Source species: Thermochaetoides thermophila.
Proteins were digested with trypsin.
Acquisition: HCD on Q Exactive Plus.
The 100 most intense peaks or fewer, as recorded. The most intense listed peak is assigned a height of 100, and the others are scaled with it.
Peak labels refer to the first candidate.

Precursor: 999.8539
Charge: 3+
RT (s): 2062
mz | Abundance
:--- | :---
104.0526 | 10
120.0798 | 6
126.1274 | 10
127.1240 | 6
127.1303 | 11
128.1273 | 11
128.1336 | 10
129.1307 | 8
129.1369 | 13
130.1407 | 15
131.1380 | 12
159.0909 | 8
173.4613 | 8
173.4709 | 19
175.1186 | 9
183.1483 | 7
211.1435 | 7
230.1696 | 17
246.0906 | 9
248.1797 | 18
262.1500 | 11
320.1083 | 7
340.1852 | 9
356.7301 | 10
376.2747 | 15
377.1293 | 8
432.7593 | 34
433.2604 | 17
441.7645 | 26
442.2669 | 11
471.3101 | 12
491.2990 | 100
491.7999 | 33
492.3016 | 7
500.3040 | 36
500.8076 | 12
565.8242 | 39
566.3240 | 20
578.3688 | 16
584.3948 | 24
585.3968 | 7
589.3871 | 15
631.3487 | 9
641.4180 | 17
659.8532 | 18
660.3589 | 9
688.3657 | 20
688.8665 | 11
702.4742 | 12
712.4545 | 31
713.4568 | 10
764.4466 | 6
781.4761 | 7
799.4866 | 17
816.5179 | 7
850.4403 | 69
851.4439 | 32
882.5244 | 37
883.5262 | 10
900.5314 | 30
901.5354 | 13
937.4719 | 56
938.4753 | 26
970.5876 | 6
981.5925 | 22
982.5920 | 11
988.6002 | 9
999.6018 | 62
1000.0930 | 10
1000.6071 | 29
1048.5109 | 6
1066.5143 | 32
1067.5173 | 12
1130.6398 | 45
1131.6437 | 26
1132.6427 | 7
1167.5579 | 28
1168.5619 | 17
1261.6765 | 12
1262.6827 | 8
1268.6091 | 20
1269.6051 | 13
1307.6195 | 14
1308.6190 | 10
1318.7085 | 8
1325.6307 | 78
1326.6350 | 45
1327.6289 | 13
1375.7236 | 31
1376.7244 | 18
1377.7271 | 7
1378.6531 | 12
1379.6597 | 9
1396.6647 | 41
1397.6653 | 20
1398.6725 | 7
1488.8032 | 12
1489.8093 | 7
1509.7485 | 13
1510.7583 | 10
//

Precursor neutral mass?
2996.540 Da = 3 × (m/z − 1.00728).

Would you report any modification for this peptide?
Yes, it carries a TMT 6/10/11-plex tag on the N-terminus.

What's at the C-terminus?
Arginine, written R.

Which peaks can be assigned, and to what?
y1 +R = 175.12; y2 +S = 262.15; y8 = 850.44; y9 +S = 937.47; y10 +E = 1066.51; y11 +T = 1167.56; y12 +T = 1268.61; y13 +G = 1325.63; y14 +A = 1396.66; y15 +L = 1509.75; b3 +[TMT6plex]-GLA = 471.31; b4 +L = 584.39; b5 +G = 641.42; b6 +A = 712.45; b7 +S = 799.49; b8 +T = 900.53; b10 +VM = 1130.64; b11 +M = 1261.68; b12 +G = 1318.71; b13 +G = 1375.72; b14 +L = 1488.80; y10-H2O = 1048.51; y13-H2O = 1307.62; y14-H2O = 1378.65; b7-H2O = 781.48; b8-H2O = 882.52; b9-H2O = 981.59; internal MGG = 246.09; internal MMG = 320.11; internal MMGG = 377.13; imm(M) = 104.05; imm(F) = 120.08; tag ion = 230.17; reporter ion = 126.13; reporter ion = 127.12; reporter ion = 127.13; reporter ion = 128.13; reporter ion = 128.13; reporter ion = 129.13; reporter ion = 129.14; reporter ion = 130.14; reporter ion = 131.14; b4 M+1 = 585.40; b6 M+1 = 713.46; y8 M+1 = 851.44; b8-H2O M+1 = 883.53; b8 M+1 = 901.54; y9 M+1 = 938.48; b9-H2O M+1 = 982.59; y10 M+1 = 1067.52; b10 M+1 = 1131.64; b10 M+2 = 1132.64; y11 M+1 = 1168.56; b11 M+1 = 1262.68; y12 M+1 = 1269.61; y13-H2O M+1 = 1308.62; y13 M+1 = 1326.64; y13 M+2 = 1327.63; b13 M+1 = 1376.72; b13 M+2 = 1377.73; y14-H2O M+1 = 1379.66; y14 M+1 = 1397.67; y14 M+2 = 1398.67; b14 M+1 = 1489.81; y15 M+1 = 1510.76

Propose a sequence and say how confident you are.
[TMT6plex]-GLALGASTVMMGGLLAGTTESPGTSFVSR (99%)

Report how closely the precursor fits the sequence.
The theoretical m/z is 999.8577, which gives an error of -3.8 ppm.

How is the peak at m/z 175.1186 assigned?
For m/z 175.1186, the assignment is y1: the last residue (R), charge 1+.

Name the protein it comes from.
Inosine-5'-monophosphate dehydrogenase (CTHT_0060430, G0SF13, Chaetomium thermophilum), residues 392 to 420.